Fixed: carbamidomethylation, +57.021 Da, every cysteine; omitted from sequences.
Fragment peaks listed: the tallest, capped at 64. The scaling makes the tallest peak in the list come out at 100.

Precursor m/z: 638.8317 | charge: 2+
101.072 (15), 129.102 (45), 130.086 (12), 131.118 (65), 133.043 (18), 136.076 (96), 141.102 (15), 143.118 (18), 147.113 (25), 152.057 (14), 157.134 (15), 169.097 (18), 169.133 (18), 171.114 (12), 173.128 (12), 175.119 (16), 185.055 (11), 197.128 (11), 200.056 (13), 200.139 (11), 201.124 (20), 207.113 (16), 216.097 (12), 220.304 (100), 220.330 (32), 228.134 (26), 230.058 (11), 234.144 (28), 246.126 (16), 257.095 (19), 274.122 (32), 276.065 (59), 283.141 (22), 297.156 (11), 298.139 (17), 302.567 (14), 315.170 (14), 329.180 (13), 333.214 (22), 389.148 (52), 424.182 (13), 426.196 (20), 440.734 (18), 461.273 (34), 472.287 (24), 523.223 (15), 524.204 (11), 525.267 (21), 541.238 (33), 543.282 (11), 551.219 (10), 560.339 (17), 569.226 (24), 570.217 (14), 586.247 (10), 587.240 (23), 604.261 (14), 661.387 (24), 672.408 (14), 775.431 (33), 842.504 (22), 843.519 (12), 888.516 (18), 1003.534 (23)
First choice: ICDINTVQVSK
P(correct): 0.99
Other candidates: -
Modifications: only the fixed ones; Formula: C53H93N15O19S; Precursor mass error: -0.3 ppm; Intensity explained: 29%; Cleavages seen: 9 of 10; Protein match: aminodeoxychorismate synthase (PF3D7_0922400, Q8I2T0); Position in protein: 829-839; Protein's organism: Plasmodium falciparum; Stretches of unproven order: I1-C2
Fragment matches: 147.113 is y1, 234.144 is y2, 333.214 is y3, 461.273 is y4, 560.339 is y5, 661.387 is y6, 775.431 is y7, 888.516 is y8, 1003.534 is y9, 274.122 is b2, 389.148 is b3, 129.102 is y1-H2O, 130.086 is y1-NH3, 246.126 is a2, 329.180 is INT internal, 101.072 is imm. Q, 133.043 is imm. C(cam)

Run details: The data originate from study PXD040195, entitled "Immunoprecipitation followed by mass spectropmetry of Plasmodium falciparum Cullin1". The biological source of the sample is Plasmodium falciparum 3D7. The sample: material: parasite lysate (asexual erythrocytic stages); genotype: GFP-expressing control; treatment: GFP-Trap immunoprecipitation; time: asynchronous culture; medium: RPMI 1640-albumax with human erythrocytes; extract: GFP-Trap eluate, in-gel tryptic digest. The protease used was trypsin. Fragmentation by HCD; spectra measured on Q Exactive HF.